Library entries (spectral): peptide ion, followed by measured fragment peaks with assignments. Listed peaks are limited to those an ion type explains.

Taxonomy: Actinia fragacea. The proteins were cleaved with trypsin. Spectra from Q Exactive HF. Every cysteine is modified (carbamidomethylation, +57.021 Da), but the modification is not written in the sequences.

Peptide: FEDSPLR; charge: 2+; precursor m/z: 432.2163
102.055 7 imm(E)
120.081 100 imm(F)
158.092 3 y1-NH3
175.118 18 y1
249.123 35 a2
277.117 5 b2
368.228 6 y3-NH3
385.254 7 y3
472.286 33 y4
569.303 4 y5-H2O
570.288 2 y5-NH3
587.313 50 y5
698.343 6 y6-H2O
716.354 22 y6
Confidence: fairly high

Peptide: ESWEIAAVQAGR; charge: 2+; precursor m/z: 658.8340
102.055 6 a1
159.091 53 imm(W)
175.119 5 y1
199.071 5 b2-H2O
217.081 5 b2
228.134 5 internal VQ
243.133 3 internal EI
274.118 4 internal SW
288.134 4 internal WE-CO
299.170 5 internal AVQ
303.177 5 y3
316.128 22 internal WE
385.152 20 b3-H2O
414.207 4 y4-NH3
429.211 4 internal WEI
431.235 14 y4
514.191 16 b4-H2O
530.302 22 y5
532.201 9 b4
601.339 39 y6
672.376 100 y7
785.460 50 y8
896.490 4 y9-H2O
914.508 43 y9
1100.581 6 y10
Confidence: high